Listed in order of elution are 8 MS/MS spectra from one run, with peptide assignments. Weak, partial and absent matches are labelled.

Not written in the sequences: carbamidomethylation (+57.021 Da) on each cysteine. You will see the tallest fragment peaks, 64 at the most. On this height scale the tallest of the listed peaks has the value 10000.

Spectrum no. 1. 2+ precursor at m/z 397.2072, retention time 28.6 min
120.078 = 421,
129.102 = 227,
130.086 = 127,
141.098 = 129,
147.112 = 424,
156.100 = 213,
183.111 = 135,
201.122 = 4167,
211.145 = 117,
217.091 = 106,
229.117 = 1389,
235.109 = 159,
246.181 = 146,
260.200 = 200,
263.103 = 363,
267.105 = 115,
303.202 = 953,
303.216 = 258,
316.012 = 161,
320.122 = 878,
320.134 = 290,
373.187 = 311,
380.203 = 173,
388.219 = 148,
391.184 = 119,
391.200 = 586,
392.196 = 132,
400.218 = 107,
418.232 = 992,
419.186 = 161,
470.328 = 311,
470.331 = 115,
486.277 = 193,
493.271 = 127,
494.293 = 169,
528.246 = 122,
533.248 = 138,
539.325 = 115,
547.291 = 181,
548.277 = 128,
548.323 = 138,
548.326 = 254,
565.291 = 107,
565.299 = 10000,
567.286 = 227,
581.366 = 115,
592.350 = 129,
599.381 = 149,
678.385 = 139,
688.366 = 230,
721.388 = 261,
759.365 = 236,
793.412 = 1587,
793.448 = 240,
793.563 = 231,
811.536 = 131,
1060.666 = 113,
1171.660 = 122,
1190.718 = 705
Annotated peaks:
147.112 y_1
246.181 y_2
303.202 y_3
418.232 y_4
565.299 y_5
678.385 y_6
229.117 b_2
129.102 y_1-H2O
130.086 y_1-NH3
400.218 y_4-H2O
547.291 y_5-H2O
548.277 y_5-NH3
201.122 a_2
793.412 precursor
235.109 int. FD-CO
263.103 int. FD
320.122 int. FDG
120.078 imm. F
Best candidate: DIFDGVK
Assignment confidence: 98%
Other candidates: none

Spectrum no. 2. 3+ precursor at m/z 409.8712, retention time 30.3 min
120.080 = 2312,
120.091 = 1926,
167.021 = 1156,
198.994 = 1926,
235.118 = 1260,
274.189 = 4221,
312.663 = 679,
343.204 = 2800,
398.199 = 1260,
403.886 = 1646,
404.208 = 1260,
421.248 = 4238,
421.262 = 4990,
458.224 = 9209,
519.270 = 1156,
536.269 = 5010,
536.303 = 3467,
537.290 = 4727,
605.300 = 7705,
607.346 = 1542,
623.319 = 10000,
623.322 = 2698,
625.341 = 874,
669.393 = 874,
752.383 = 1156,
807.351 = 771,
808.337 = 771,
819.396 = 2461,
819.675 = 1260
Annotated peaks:
274.189 y_2
421.262 y_3
623.319 y_5
343.204 b_3
458.224 b_4
605.300 b_5
807.351 b_7
519.270 y_4-NH3
752.383 y_6-H2O
120.080 imm. F
Best candidate: KDVDFSDFVR
Assignment confidence: 80%
Other candidates: none

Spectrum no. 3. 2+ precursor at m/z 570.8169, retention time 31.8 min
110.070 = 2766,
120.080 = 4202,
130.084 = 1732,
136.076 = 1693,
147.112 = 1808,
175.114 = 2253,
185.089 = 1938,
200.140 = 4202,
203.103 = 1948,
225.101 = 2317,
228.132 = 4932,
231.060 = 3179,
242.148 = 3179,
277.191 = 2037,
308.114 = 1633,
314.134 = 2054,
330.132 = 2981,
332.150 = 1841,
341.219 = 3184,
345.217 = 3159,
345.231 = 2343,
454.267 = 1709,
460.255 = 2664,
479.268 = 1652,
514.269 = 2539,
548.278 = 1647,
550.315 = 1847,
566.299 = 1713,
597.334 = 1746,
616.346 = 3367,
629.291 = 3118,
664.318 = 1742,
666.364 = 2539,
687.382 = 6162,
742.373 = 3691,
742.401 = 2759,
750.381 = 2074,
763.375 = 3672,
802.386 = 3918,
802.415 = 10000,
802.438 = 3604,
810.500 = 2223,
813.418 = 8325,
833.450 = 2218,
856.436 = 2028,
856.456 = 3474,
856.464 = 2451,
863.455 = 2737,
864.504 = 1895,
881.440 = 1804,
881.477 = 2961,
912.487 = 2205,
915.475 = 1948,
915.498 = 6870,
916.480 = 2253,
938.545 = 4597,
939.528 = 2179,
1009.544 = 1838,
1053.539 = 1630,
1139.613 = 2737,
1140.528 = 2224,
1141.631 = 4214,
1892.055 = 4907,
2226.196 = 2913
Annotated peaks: -
Best candidate: unassigned

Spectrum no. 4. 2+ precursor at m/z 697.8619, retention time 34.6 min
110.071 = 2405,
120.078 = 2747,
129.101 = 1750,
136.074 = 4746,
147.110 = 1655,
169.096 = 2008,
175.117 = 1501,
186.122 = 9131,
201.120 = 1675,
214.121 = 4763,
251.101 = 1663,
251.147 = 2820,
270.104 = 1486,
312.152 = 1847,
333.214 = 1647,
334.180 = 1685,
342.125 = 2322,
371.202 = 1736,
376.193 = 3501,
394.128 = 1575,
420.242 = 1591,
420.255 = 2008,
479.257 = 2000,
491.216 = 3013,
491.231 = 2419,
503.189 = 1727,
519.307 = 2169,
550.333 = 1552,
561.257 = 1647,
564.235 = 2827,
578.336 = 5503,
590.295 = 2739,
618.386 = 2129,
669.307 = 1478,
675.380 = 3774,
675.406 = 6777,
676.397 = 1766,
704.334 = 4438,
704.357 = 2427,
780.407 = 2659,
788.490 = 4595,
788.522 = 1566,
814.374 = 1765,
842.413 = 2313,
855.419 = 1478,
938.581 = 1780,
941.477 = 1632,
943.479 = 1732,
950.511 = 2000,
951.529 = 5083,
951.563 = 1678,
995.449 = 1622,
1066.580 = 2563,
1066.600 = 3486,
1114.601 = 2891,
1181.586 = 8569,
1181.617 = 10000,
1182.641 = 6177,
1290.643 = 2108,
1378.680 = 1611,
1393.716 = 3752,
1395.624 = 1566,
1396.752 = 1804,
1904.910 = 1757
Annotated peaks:
147.110 y_1
333.214 y_3
420.242 y_4
519.307 y_5
618.386 y_6
675.406 y_7
788.490 y_8
951.563 y_9
1066.580 y_10
1181.617 y_11
214.121 b_2
129.101 y_1-H2O
186.122 a_2
334.180 int. YLG
394.128 int. DDY
136.074 imm. Y
Best candidate: NVDDYLGVVSSVK
Assignment confidence: 99%
Other candidates: none

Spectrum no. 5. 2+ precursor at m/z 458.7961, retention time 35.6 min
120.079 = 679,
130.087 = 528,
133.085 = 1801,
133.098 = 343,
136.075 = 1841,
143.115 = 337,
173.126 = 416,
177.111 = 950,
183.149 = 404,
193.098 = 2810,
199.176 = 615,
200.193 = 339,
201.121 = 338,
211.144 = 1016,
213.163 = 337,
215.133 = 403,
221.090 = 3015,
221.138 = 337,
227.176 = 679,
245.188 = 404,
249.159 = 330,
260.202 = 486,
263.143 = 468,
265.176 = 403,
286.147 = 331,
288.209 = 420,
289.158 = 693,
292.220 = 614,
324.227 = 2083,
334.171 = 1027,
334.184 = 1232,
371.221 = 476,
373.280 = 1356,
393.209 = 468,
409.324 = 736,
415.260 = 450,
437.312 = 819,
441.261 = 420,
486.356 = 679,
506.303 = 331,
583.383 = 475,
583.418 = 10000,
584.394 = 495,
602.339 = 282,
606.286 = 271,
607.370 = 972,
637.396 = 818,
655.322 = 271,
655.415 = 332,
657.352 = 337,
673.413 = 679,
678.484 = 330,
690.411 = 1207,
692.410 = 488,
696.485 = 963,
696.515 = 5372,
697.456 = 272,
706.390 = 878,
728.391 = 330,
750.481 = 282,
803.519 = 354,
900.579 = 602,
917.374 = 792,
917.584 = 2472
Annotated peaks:
260.202 y_2
373.280 y_3
486.356 y_4
583.418 y_5
696.515 y_6
221.090 b_2
334.171 b_3
130.087 y_1-NH3
193.098 a_2
183.149 int. LP-CO
211.144 int. LP
227.176 int. II
324.227 int. LPI
437.312 int. LPII
136.075 imm. Y
Best candidate: GYLPIIIK
Assignment confidence: 55%
Other candidates: none

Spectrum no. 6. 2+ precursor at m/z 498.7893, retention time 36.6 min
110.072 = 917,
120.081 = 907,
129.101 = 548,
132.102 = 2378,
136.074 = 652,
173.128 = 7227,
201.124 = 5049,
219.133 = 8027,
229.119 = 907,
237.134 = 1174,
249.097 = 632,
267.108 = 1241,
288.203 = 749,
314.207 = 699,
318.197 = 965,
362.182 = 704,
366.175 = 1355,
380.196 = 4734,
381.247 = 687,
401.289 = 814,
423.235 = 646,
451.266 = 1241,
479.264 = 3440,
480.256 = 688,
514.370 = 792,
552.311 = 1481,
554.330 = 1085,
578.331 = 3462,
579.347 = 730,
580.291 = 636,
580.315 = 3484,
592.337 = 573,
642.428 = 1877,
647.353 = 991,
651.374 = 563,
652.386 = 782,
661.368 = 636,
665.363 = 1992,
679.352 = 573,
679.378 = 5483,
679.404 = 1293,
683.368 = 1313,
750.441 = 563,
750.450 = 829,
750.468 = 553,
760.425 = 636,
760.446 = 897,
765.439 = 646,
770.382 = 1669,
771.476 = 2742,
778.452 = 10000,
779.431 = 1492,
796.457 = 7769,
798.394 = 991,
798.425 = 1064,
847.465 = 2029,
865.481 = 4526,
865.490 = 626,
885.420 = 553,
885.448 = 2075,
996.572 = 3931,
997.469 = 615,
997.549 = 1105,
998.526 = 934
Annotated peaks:
132.102 y_1
554.330 y_4
683.368 y_5
796.457 y_6
201.124 b_2
314.207 b_3
865.481 b_7
665.363 y_5-H2O
778.452 y_6-H2O
779.431 y_6-NH3
847.465 b_7-H2O
173.128 a_2
996.572 precursor
120.081 imm. F
Best candidate: SLLEFFKI
Assignment confidence: 35%
Other candidates: none

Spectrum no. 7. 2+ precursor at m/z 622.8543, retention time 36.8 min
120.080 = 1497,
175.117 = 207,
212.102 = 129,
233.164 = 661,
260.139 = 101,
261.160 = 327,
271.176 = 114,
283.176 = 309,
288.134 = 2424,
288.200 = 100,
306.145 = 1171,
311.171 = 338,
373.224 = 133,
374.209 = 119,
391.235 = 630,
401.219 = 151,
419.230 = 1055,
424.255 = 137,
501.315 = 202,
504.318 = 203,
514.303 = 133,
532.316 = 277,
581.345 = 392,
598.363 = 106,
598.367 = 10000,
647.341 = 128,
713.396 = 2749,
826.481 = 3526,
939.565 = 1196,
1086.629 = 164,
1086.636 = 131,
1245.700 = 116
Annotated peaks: -
Best candidate: unidentified

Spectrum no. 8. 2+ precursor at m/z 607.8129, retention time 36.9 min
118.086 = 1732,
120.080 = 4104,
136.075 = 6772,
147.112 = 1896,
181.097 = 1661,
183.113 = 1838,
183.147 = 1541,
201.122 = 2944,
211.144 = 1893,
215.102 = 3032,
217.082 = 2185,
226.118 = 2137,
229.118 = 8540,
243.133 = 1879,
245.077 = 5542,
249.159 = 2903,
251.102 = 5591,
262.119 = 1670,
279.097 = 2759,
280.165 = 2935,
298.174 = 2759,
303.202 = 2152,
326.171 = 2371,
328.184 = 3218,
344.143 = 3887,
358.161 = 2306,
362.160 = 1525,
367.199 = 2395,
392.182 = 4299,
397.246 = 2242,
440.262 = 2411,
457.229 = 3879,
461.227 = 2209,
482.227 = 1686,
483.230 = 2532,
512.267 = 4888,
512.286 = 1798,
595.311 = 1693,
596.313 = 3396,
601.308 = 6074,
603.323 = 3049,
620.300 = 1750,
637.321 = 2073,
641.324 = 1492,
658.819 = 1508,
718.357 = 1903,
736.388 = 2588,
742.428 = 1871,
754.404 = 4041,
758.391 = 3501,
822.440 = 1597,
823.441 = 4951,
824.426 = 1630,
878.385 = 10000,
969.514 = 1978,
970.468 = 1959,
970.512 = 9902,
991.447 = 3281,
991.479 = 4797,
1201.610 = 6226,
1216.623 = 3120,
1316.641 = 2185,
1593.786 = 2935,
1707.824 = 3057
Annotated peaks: -
Best candidate: not identified

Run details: Source organism: Schistosoma haematobium. Recorded for this sample: strain: Egyptian strain. Enzymatic digestion was performed using trypsin. Spectra from TripleTOF 5600.